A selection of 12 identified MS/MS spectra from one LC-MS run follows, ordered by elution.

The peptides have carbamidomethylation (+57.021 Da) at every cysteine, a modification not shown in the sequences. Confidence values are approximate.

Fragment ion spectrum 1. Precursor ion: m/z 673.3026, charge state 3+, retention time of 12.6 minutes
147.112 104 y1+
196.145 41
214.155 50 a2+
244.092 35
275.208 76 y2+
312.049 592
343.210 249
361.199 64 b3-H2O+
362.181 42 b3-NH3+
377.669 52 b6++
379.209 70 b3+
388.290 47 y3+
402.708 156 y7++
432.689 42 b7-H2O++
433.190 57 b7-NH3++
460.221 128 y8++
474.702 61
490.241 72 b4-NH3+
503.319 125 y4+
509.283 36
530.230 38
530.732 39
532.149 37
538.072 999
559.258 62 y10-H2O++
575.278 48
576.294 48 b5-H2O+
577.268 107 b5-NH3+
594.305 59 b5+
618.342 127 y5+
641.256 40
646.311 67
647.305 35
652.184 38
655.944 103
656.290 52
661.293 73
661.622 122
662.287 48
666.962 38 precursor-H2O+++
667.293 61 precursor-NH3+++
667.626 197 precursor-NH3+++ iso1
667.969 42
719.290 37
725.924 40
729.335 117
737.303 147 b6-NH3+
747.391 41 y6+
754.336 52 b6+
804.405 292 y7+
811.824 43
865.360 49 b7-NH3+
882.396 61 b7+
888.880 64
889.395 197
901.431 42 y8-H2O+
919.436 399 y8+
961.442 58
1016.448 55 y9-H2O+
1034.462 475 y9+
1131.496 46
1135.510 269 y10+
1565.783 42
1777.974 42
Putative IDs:
  QLHQSCQTDDGEDDLKK at M+1	probable, 90%
Chemical formula: C80H129N25O34S | Order not fixed by the main ion series: Q1-H3, Q4-S5

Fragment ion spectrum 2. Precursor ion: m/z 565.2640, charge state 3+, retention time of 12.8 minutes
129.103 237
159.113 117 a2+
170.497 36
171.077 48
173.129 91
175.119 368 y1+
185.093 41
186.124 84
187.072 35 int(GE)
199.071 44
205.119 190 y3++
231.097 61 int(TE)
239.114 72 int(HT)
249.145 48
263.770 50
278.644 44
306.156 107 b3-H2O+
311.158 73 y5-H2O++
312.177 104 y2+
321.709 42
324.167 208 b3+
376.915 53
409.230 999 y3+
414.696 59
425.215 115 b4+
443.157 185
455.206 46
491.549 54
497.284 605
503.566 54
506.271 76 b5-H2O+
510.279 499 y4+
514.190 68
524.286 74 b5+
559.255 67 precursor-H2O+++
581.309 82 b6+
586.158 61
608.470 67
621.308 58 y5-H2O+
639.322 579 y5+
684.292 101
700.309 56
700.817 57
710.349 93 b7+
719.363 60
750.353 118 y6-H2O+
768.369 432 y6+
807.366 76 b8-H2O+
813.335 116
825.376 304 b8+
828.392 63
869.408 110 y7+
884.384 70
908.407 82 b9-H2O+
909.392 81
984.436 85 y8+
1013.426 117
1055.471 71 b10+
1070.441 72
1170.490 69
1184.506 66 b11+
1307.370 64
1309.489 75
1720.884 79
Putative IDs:
  SVHTVGEDTEETPHR	secure, 99%
Chemical formula: C69H108N22O28 | Order not fixed by the main ion series: S1-H3

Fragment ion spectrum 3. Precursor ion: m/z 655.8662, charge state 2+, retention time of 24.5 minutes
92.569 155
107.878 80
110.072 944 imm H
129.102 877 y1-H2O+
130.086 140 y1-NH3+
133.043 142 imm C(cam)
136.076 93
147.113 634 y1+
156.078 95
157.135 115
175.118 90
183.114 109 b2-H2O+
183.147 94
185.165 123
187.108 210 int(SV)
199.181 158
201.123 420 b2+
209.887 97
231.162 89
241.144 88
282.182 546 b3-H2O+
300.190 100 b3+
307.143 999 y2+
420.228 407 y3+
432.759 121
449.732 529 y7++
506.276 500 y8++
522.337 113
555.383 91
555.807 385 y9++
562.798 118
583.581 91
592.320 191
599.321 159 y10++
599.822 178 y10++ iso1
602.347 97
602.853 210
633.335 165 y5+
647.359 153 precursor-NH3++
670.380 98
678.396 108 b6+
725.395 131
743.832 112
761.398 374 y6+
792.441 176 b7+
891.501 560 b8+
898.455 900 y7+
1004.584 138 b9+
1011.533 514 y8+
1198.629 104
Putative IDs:
  ISVLHQNVLCK	secure, 99%
Chemical formula: C57H99N17O16S | Order not fixed by the main ion series: none

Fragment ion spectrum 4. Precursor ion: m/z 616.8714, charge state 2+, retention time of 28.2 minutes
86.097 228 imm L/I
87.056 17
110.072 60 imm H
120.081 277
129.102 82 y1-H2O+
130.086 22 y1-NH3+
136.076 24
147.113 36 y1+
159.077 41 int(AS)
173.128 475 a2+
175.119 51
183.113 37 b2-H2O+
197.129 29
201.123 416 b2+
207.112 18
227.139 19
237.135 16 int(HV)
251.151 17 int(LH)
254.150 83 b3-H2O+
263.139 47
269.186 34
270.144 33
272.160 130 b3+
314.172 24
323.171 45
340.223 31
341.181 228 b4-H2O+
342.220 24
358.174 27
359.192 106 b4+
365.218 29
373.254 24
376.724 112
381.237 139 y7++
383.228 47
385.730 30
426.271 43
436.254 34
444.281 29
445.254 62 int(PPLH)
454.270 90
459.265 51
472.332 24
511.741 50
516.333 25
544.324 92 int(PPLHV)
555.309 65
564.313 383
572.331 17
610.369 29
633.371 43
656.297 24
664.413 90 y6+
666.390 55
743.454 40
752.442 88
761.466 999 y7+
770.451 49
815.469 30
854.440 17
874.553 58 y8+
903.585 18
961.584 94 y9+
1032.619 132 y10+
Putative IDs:
  SLASLPPLHVAK	secure, 99%
Chemical formula: C57H97N15O15 | Order not fixed by the main ion series: S1-L2, P7-A11

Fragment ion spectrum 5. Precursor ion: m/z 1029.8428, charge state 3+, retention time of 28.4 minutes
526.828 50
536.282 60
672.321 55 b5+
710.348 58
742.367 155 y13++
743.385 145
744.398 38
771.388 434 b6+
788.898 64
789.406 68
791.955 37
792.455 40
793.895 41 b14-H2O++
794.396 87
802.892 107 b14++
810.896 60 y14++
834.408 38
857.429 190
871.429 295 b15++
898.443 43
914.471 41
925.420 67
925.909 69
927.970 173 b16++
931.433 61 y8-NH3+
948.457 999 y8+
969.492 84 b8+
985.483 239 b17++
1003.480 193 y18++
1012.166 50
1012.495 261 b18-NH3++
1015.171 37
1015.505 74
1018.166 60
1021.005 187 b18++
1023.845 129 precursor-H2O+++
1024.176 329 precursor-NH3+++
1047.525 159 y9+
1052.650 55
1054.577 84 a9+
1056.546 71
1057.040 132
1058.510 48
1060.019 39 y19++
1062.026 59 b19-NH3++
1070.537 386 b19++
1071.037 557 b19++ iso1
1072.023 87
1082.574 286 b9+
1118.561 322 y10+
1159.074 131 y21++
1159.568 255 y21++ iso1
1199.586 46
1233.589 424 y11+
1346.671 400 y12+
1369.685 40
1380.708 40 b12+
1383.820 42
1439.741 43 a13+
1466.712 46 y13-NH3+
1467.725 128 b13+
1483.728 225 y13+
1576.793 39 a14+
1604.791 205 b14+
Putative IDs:
  RNSQWVPTLPNSSHHLDAVPCSTTINR	probable, 90%
Chemical formula: C131H207N43O42S | Order not fixed by the main ion series: R1-W5, P7-T8, P10-S12, P20-R27

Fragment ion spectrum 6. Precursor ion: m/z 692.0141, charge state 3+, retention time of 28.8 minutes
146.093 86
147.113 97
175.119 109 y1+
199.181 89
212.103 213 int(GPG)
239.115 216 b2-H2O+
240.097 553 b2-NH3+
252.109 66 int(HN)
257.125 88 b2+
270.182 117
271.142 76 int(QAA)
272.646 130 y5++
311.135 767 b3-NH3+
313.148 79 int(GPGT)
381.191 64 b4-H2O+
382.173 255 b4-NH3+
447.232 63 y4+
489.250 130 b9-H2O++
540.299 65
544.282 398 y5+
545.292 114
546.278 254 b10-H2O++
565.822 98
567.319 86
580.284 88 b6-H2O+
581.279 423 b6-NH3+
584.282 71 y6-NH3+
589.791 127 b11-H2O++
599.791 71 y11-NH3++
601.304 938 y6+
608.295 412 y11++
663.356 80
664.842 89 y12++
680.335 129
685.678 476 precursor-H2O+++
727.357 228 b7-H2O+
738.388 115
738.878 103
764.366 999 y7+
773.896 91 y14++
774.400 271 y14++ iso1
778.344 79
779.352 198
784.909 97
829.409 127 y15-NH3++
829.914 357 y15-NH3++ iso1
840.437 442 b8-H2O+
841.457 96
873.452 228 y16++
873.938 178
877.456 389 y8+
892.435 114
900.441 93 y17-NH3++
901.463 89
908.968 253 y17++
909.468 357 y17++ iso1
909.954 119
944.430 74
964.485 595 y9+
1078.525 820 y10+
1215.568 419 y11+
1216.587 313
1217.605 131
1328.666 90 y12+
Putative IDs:
  QQAAQAFIHNSLYGPGTNR at M+1	probable, 90%
Chemical formula: C90H137N29O28 | Order not fixed by the main ion series: A4-Q5, A6-F7, G16-N18

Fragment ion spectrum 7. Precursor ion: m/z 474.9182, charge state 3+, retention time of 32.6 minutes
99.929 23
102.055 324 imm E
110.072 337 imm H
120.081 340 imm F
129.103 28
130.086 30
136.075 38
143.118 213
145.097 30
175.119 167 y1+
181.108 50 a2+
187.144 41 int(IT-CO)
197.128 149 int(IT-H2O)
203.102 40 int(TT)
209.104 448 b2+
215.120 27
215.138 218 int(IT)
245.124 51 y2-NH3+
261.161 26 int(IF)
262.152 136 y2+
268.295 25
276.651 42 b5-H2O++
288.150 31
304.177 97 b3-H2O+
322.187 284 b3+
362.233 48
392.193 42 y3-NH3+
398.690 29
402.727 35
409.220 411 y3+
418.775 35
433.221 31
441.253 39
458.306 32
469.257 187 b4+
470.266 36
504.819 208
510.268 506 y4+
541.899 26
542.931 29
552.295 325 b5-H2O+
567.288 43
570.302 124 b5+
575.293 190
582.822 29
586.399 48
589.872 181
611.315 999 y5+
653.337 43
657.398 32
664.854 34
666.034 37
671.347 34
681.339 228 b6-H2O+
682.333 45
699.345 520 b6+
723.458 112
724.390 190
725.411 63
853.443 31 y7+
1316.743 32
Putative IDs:
  HAIFTEITTFSR	secure, 99%
Chemical formula: C65H99N17O19 | Order not fixed by the main ion series: H1-A2

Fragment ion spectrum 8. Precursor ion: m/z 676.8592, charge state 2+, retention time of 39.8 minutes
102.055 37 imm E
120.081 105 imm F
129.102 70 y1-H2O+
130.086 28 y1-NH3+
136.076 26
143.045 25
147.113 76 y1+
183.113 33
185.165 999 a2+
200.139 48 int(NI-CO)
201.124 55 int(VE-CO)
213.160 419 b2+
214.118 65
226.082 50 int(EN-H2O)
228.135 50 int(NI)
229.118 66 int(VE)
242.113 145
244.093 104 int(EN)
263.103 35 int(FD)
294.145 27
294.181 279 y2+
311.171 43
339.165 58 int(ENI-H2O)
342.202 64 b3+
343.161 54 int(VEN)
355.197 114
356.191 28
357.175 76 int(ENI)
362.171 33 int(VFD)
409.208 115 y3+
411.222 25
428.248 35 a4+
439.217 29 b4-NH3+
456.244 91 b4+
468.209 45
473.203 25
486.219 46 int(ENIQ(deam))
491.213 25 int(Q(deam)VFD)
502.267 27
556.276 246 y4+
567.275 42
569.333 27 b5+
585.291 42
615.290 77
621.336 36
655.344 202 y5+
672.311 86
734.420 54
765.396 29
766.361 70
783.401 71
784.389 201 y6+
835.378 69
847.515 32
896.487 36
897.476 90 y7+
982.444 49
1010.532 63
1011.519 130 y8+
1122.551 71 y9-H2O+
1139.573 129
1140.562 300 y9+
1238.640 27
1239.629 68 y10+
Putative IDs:
  IVENIQ(deam)VFDFK	probable, 95%
Chemical formula: C64H97N13O19 | Order not fixed by the main ion series: none

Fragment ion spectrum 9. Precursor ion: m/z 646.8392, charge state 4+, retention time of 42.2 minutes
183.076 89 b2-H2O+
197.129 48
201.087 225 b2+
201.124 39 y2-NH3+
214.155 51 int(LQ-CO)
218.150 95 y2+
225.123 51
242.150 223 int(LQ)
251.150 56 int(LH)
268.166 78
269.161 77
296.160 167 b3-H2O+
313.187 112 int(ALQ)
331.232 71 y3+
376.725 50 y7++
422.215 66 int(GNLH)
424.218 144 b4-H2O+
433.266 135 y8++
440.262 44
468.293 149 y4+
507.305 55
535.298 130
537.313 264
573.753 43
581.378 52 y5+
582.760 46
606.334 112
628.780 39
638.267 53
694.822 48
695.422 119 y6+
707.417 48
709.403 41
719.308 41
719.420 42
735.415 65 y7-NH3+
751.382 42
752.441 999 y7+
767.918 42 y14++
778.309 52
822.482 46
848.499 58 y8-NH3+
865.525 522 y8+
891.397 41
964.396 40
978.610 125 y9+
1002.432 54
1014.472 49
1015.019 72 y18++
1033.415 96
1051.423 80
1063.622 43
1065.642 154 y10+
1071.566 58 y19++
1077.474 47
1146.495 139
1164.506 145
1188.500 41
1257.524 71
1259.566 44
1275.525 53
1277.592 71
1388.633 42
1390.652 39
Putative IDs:
  EALQINQDHPDAWSLIGNLHLAK at M+1	probable, 90%
Chemical formula: C115H179N33O35 | Order not fixed by the main ion series: E1-A2, L3-Q4, N6-H9, P10-W13, A22-K23

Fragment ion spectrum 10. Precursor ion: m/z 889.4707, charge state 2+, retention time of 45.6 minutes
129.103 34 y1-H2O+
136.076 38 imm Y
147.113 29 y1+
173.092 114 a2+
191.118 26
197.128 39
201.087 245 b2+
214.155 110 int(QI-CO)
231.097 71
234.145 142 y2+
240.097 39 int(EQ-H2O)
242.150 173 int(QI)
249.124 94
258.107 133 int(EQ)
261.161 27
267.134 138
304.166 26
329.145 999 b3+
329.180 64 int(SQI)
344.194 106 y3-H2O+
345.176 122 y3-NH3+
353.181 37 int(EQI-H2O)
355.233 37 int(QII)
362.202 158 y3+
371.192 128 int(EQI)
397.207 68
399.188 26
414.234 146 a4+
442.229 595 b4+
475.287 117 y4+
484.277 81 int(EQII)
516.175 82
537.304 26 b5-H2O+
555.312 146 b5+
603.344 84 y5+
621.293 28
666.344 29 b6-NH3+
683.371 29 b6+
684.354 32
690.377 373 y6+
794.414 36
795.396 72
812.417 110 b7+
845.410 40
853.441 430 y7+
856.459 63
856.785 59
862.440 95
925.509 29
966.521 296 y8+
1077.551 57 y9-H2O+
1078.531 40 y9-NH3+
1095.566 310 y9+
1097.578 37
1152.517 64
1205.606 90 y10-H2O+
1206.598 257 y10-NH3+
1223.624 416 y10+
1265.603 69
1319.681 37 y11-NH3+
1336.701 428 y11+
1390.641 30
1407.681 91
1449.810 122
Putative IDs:
  AEQIIQEIYSQIQSK	secure, 99%
Chemical formula: C78H128N20O27 | Order not fixed by the main ion series: A1-E2

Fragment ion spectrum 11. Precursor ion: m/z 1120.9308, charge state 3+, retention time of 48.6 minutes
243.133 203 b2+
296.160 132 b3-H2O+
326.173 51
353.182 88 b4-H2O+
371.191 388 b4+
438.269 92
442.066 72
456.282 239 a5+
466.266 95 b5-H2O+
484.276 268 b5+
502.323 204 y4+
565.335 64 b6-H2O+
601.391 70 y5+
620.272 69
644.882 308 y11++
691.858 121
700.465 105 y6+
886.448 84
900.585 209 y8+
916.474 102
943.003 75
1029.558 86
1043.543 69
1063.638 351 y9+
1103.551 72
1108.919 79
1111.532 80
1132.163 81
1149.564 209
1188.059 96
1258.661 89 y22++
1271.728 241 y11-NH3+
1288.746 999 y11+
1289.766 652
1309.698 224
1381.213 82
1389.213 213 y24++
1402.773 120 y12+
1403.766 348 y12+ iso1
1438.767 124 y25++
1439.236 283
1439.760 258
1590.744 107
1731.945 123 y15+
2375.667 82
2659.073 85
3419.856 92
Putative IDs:
  ELAGIVCTLNSENKVDLTNPQYTVVVEIIK at M+1	probable, 85%
Chemical formula: C148H247N37O49S | Order not fixed by the main ion series: E1-L2, A3-G4, C7-T8, L9-V15, D16-T18, P20-Q21, T23-V24, E27-K30

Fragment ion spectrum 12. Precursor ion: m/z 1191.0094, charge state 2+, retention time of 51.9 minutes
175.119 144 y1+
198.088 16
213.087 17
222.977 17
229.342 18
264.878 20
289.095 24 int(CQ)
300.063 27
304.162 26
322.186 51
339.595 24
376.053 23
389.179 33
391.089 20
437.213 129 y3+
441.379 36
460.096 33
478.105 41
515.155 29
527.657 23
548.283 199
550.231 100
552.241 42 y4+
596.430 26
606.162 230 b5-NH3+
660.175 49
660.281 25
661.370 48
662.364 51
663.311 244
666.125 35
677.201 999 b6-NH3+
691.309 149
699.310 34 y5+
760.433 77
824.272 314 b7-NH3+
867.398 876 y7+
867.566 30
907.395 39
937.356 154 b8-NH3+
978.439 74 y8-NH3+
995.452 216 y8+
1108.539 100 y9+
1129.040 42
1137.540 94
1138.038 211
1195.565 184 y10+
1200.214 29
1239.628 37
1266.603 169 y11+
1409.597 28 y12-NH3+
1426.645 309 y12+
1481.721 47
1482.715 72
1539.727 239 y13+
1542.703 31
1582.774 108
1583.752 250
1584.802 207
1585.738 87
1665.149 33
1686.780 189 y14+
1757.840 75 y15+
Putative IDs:
  CSSCQAFLCASLQPAFDFDR at M+1	probable, 90%
Chemical formula: C101H150N28O33S3 | Order not fixed by the main ion series: C1-Q5, P14-A15, F18-D19

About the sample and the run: The biological material was derived from Homo sapiens. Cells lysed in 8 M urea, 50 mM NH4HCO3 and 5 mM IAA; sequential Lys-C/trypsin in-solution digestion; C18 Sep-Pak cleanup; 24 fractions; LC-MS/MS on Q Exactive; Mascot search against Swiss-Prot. The sample: run type: fraction series; strain: MHCC97H; material: cells; health: hepatocellular carcinoma; method: Q Exactive, data-dependent LC-MS/MS; fraction: fraction 13. The technique used to fragment the peptides was HCD.